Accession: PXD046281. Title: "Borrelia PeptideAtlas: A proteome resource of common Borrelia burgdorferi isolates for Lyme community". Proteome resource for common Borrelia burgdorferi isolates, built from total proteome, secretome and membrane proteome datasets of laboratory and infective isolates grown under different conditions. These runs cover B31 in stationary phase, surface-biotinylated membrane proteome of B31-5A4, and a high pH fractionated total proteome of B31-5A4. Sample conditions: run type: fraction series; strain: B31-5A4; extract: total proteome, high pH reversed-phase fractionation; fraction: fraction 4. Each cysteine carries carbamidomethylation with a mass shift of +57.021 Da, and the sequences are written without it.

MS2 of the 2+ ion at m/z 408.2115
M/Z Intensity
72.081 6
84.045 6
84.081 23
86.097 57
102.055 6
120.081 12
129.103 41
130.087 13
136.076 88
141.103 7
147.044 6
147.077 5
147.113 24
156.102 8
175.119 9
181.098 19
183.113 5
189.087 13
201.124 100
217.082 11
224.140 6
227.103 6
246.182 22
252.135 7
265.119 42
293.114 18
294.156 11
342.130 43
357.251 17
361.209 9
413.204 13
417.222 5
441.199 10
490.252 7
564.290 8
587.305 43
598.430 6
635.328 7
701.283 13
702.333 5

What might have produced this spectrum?
LN[Deamidated]PDIN[Deamidated]K - 99%

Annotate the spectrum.
Imm-K-NH3: 84.081
Imm-L/I: 86.097
y1-H2O+: 129.103
y1-NH3+: 130.087
y1+: 147.113
a2+: 201.124
y5++: 294.156
a4+: 413.204
b4+: 441.199
y4+: 490.252
y5+: 587.305
y6+: 702.333

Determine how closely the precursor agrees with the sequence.
The expected m/z is 408.2109, making the error +1.5 ppm.

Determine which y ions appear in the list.
y1, y4, y5 and y6.

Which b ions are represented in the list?
b4.

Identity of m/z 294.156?
Ion: y5++. m/z: 294.156. Corresponds to the last 5 residues (PDINK), charge 2+.